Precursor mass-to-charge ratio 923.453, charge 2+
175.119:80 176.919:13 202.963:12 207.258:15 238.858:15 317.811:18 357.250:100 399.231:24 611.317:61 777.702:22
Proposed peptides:
1. RIEPDEAQEVFELDR (prob. 0.60)
Observed mass: 1844.891 Da
Fragment ions:
175.119 → y1
399.231 → b3
611.317 → b5

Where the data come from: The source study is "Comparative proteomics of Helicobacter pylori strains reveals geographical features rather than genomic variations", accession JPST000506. Enzyme: trypsin.